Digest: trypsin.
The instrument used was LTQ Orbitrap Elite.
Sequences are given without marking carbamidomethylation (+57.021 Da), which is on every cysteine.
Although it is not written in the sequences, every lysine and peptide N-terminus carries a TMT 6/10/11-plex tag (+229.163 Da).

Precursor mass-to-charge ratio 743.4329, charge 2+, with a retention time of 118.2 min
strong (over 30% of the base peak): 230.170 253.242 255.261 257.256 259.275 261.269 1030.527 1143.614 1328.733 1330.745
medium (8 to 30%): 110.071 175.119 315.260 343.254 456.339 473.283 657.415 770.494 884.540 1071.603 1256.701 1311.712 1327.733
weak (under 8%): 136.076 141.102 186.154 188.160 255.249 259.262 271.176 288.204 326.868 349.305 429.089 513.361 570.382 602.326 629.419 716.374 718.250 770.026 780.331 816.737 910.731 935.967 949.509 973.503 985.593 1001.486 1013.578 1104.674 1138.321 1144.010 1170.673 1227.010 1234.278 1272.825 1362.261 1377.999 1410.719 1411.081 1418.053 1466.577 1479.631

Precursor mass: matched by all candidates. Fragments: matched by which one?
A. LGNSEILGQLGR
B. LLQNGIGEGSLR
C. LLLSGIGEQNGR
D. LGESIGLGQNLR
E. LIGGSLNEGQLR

Answer E: LIGGSLNEGQLR.

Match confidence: high
Peak annotations:
175.12  y1
230.17  tag ion
271.18  y2-NH3
288.20  y2
315.26  a1
343.25  b1
456.34  b2
473.28  y4
513.36  b3
570.38  b4
602.33  y5
629.42  a5
657.42  b5
716.37  y6
770.49  b6
884.54  b7
973.50  y9
985.59  a8
1013.58  b8
1030.53  y10
1143.61  y11